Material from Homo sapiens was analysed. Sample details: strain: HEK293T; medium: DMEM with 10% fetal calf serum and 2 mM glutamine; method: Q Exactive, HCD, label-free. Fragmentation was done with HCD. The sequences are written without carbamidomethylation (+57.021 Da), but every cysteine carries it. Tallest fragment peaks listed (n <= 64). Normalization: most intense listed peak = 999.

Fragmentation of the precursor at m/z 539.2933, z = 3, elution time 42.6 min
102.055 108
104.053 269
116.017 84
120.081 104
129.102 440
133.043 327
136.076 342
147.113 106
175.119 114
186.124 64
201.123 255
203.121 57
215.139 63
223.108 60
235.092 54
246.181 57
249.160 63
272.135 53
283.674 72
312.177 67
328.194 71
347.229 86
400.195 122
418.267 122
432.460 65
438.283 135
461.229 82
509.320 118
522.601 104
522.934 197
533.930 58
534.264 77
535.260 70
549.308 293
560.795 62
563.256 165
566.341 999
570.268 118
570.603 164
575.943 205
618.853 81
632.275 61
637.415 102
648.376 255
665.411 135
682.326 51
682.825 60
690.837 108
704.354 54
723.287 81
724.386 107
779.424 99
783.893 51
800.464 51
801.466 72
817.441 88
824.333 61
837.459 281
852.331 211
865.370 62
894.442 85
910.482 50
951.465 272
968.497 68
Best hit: RLPAAGVGDMVMATVK - 0.99
Calculated mass: 1614.8586 Da | Matched intensity: 51% | Cleavages seen: 12 of 15 | Protein: Large ribosomal subunit protein uL14 (RPL23, P62829) | Taxon: Homo sapiens
Identified fragments: 147.11 (y1), 246.18 (y2), 347.23 (y3), 418.27 (y4), 549.31 (y5), 648.38 (y6), 779.42 (y7), 894.44 (y8), 951.47 (y9), 438.28 (b4), 509.32 (b5), 566.34 (b6), 283.67 (b6++), 665.41 (b7), 837.46 (b9), 968.50 (b10), 129.10 (y1-H2O), 201.12 (y4-NH3++), 175.12 (b3-H2O++), 637.42 (a7), 104.05 (M immonium)